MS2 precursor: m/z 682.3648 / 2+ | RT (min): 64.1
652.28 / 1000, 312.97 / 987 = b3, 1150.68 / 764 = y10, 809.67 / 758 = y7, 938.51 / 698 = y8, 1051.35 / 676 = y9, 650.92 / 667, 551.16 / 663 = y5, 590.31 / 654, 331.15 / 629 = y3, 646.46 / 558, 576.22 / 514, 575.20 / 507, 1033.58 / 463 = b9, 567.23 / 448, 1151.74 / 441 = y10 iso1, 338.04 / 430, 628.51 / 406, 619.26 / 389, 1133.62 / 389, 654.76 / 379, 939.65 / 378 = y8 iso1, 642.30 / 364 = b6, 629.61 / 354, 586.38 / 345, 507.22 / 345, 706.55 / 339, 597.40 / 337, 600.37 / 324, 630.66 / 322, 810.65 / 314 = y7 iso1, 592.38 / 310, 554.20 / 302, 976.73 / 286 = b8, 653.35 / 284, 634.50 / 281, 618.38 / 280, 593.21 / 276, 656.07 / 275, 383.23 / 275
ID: NVVLESK[Carbamyl]YGSPK
Confidence in the match: 85%
Elemental formula: C60H98N16O20 | Calculated monoisotopic mass: 1362.7143 Da | Share of listed intensity explained: 40% | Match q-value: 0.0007 | Observed mass: 1362.715 Da

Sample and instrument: The study covers Triticum aestivum and [Pennisetum] glaucum subsp. monodii. The sample: extract: total protein, SDS-PAGE pre-fractionated, in-gel tryptic digest. Peptides were produced with trypsin as the protease. MS2 spectra: CID, acquired on LTQ Orbitrap Elite. Expect fragment mass errors of up to 0.5 m/z.